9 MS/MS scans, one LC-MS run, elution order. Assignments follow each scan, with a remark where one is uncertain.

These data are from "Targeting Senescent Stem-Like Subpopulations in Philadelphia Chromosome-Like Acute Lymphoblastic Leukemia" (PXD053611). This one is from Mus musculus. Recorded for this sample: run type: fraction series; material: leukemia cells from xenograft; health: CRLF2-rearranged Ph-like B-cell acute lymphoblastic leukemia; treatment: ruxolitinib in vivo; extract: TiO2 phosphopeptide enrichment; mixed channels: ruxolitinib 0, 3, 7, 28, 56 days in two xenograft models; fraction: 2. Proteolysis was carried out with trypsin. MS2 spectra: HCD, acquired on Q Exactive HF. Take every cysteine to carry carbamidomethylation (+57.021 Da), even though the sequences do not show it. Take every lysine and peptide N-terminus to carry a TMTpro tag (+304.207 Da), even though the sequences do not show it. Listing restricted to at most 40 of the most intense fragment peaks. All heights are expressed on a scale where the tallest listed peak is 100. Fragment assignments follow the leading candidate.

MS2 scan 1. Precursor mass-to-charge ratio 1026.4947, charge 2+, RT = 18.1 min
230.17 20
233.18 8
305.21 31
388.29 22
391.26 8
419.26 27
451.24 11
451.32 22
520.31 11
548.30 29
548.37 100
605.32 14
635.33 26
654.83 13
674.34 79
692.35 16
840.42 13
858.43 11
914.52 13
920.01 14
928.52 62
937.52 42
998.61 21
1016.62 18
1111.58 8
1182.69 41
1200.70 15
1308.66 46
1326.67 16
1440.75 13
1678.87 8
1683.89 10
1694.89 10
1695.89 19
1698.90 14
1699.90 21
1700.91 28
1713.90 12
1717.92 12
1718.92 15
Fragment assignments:
  548.37 y2
  674.34 b4-H2O
  305.21 intact tag
  548.30 b2
  419.26 b1
  451.32 y1
  998.61 y6-H3PO4
  692.35 b4
  605.32 b3
  520.31 a2
  858.43 b6-H3PO4
  391.26 a1
  1111.58 b8-H3PO4
Hits:
#1 NEGSPS[+79.9663]PRQS[+79.9663]PK | 65%
#2 NEGS[+79.9663]PSPRQS[+79.9663]PK | 35%
The site of the modification is ambiguous.

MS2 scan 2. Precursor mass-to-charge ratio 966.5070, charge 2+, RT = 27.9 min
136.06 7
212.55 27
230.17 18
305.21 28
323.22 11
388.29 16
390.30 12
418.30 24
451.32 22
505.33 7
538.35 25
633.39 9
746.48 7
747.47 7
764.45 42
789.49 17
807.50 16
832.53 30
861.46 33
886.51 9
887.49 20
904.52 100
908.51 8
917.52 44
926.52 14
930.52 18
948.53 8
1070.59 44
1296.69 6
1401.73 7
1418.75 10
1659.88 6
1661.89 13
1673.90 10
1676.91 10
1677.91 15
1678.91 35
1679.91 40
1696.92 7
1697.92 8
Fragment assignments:
  904.52 b5
  917.52 precursor-H3PO4²⁺
  1070.59 b7-H3PO4
  764.45 y4
  305.21 intact tag
  538.35 y2
  418.30 b1
  451.32 y1
  887.49 b5-NH3
  930.52 y6-H3PO4
  789.49 b4
  390.30 a1
  886.51 b5-H2O
  633.39 b3
  505.33 b2
  1296.69 b9-H3PO4
Hits:
#1 ISQRDPS[+79.9663]PESK | 99%

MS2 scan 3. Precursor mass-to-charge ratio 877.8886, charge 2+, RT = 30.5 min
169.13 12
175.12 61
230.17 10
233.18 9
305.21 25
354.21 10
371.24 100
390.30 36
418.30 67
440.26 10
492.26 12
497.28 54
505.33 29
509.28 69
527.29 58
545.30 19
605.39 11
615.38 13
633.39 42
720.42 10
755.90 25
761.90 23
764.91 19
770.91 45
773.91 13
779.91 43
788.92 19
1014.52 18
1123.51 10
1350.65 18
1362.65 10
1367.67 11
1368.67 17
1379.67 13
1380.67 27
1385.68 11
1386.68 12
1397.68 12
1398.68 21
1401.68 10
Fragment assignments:
  371.24 y3
  418.30 b1
  175.12 y1
  527.29 y5-H3PO4
  633.39 b3
  390.30 a1
  505.33 b2
  305.21 intact tag
  615.38 b3-H2O
  605.39 a3
  354.21 y3-NH3
  440.26 y4-H3PO4
  720.42 b4
Hits:
#1 LSQSS[+79.9663]QDSS[+79.9663]PVR | 90%

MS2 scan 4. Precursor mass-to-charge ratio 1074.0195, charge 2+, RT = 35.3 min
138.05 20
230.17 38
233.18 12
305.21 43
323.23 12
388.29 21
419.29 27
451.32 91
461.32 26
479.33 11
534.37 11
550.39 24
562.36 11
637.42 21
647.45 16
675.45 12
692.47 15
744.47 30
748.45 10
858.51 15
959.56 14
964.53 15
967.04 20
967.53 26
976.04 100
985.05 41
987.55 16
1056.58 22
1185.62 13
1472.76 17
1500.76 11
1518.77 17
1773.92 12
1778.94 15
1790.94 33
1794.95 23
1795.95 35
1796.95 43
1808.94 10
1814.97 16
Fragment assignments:
  451.32 y1
  305.21 intact tag
  744.47 b4-H3PO4
  461.32 b1
  550.39 y2
  637.42 y3
  987.55 b6-H3PO4
  647.45 a3
  964.53 y6-H3PO4
  858.51 b5-H3PO4
  675.45 b3
  562.36 b2
  534.37 a2
  748.45 y4-H2O
Hits:
#1 RTLS[+79.9663]NES[+79.9663]EESVK | 95%

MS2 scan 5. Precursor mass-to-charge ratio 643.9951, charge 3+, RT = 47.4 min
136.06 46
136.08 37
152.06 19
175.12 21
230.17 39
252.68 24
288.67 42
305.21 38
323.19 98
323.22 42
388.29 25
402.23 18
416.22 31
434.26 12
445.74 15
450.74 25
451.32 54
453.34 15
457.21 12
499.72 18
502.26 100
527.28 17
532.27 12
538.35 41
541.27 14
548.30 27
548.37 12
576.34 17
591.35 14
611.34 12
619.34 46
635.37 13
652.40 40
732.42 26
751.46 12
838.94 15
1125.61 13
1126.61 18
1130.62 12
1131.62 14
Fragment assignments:
  323.19 b3-H3PO4²⁺
  451.32 y1
  288.67 b2²⁺
  538.35 y2
  652.40 y3
  305.21 intact tag
  136.08 immonium Y
  416.22 b4-H3PO4²⁺
  499.72 b5-H2O²⁺
  576.34 b2
  541.27 b6-H3PO4²⁺
  635.37 y3-NH3
  611.34 precursor-H3PO4³⁺
  751.46 y4
Hits:
#1 RDS[+79.9663]WSYVNSK | 99%

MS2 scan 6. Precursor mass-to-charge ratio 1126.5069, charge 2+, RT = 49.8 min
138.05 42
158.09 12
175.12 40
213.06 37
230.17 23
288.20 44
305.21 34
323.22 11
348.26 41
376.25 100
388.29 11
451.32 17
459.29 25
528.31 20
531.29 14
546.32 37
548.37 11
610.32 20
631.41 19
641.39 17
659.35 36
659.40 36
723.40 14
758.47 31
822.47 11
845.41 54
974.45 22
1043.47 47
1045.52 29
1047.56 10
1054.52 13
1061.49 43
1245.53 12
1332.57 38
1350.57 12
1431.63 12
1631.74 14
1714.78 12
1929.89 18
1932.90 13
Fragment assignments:
  376.25 b1
  845.41 y7
  1043.47 y9-H2O
  288.20 y2
  1061.49 y9
  348.26 a1
  175.12 y1
  1332.57 y12-H3PO4
  546.32 b3-CH4SO
  659.40 b4-CH4SO
  659.35 y5
  305.21 intact tag
  758.47 b5-CH4SO
  459.29 b2-CH4SO
  974.45 y8
  610.32 b3
  723.40 b4
  1631.74 y15-H3PO4
  531.29 y4
  1245.53 y11-H3PO4
  1431.63 y13-H3PO4
  158.09 y1-NH3
  822.47 b5
Hits:
#1 AM[+15.9949]SLVSS[+79.9663]DSEGEQNELR | 45%
#2 AM[+15.9949]SLVSSDS[+79.9663]EGEQNELR | 35%
#3 AM[+15.9949]SLVS[+79.9663]SDSEGEQNELR | 15%
The site of the modification is ambiguous.

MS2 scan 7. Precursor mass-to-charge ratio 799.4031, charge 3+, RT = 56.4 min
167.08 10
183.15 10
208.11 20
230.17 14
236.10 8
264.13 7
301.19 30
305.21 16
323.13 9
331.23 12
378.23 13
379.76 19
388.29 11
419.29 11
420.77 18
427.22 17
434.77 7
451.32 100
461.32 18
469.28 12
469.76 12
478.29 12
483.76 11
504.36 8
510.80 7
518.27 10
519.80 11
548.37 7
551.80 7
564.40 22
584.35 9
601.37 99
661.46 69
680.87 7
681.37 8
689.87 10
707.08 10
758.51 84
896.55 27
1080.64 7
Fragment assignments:
  451.32 y1
  601.37 b3-H3PO4
  758.51 y4
  661.46 y3
  301.19 b3-H3PO4²⁺
  564.40 y2
  379.76 y4²⁺
  461.32 b1
  427.22 b5²⁺
  305.21 intact tag
  378.23 b5-H3PO4²⁺
  331.23 y3²⁺
  478.29 b7-H3PO4²⁺
  483.76 b6²⁺
  518.27 b7-H2O²⁺
  504.36 a2
  551.80 b8-H3PO4²⁺
  434.77 b6-H3PO4²⁺
Hits:
#1 RAS[+79.9663]PGLSM[+15.9949]PSSS[+79.9663]PPIK | 70%
#2 RAS[+79.9663]PGLSM[+15.9949]PS[+79.9663]SSPPIK | 15%
#3 RAS[+79.9663]PGLSM[+15.9949]PSS[+79.9663]SPPIK | 15%
The site of the modification is ambiguous.

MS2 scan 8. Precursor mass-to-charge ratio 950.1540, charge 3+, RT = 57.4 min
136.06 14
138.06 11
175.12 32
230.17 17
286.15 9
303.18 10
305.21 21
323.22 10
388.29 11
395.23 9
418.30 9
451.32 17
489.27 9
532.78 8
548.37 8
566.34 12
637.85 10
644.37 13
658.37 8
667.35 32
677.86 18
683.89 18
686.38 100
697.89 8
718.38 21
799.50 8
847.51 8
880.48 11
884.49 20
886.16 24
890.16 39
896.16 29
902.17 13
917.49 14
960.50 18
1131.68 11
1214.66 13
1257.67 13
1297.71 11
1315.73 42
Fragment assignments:
  686.38 y13-CH4SO²⁺
  1315.73 b10-H3PO4
  667.35 y6-CH4SO
  175.12 y1
  718.38 y13²⁺
  305.21 intact tag
  917.49 precursor-H3PO4³⁺
  303.18 y2
  286.15 y2-NH3
  418.30 b1
  395.23 internal PPLS
  799.50 b4-NH3
  658.37 b10-H3PO4²⁺
Hits:
#1 LRELAGNTSS[+79.9663]PPLSPGRPSPM[+15.9949]QR | 55%

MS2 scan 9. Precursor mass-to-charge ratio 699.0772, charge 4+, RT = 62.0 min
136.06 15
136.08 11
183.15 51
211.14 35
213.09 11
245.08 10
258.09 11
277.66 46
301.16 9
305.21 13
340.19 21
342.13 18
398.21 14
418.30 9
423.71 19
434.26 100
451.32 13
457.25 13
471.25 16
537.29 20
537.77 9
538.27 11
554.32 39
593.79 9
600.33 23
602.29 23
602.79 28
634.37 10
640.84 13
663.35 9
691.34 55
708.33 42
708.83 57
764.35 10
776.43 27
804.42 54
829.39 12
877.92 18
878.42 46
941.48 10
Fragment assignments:
  434.26 b1
  708.83 y12-H3PO4²⁺ M+1
  691.34 b3
  804.42 b4
  183.15 internal PL-CO
  277.66 y5-H3PO4²⁺
  708.33 y12-H3PO4²⁺
  554.32 y5-H3PO4
  211.14 internal PL
  602.79 y10-H3PO4²⁺ M+1
  776.43 a4
  602.29 y10-H3PO4²⁺
  340.19 internal PLE
  423.71 y7-H3PO4²⁺
  342.13 internal EPD
  877.92 y15-H3PO4²⁺
  471.25 b5²⁺
  305.21 intact tag
  640.84 b8²⁺
  829.39 y14-H3PO4²⁺
  538.27 y9-H3PO4²⁺ M+1
  136.08 immonium Y
  213.09 internal PD
  258.09 internal PC
  941.48 b5
  245.08 internal DE
  301.16 y3-H3PO4
  537.77 y9-H3PO4²⁺
  663.35 a3
Hits:
#1 EPCLHPLEPDEVEYEPRGS[+79.9663]R | 99%